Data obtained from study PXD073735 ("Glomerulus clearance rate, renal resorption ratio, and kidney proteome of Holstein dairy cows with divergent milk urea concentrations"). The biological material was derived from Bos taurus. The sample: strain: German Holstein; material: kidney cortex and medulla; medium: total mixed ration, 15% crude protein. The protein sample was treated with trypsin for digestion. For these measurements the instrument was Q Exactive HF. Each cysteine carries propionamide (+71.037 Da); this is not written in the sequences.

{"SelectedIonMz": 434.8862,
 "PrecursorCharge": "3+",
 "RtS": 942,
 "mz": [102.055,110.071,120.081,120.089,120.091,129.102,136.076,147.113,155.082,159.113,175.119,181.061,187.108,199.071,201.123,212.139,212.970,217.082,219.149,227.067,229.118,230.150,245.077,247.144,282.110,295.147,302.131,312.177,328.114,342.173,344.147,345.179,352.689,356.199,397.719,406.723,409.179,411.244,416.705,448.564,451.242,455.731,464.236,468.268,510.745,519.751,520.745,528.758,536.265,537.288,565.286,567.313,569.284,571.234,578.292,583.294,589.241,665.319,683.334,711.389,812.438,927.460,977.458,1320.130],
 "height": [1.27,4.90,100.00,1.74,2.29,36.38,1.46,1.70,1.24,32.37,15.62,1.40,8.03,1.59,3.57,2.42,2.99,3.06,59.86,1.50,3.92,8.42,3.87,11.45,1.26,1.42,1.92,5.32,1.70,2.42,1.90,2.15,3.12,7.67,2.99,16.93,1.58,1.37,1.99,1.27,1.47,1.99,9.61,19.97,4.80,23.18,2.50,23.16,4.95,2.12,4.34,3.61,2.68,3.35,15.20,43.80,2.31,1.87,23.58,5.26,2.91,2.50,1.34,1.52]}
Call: FVEDTKN[Deamidated]GVHR (confidence 0.99)
Modifications: deamidation on N7
Elemental formula: C56H87N17O19
Calculated monoisotopic mass: 1301.6364 Da
Error: +0.3 ppm
Share of listed intensity explained: 71%
Backbone bonds with an ion: 10 of 10
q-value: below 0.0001
Order taken from the database: none
Peaks accounted for:
  102.06 immonium E
  110.07 immonium H
  120.08 immonium F
  175.12 y1
  199.07 int. DT-H2O
  201.12 int. VE-CO
  212.14 int. TK-H2O
  217.08 int. DT
  219.15 a2
  227.07 int. ED-H2O
  229.12 int. VE
  230.15 int. TK
  245.08 int. ED
  247.14 b2
  312.18 y2
  344.15 int. VED
  345.18 int. DTK
  356.20 y6(2+)
  397.72 y7-H2O(2+)
  406.72 y7(2+)
  411.24 y3
  451.24 y4-NH3
  464.24 y8(2+)
  468.27 y4
  519.75 y9-H2O(2+)
  528.76 y9(2+)
  569.28 y10-H2O(2+)
  578.29 y10(2+)
  583.29 y5
  711.39 y6
  812.44 y7
  927.46 y8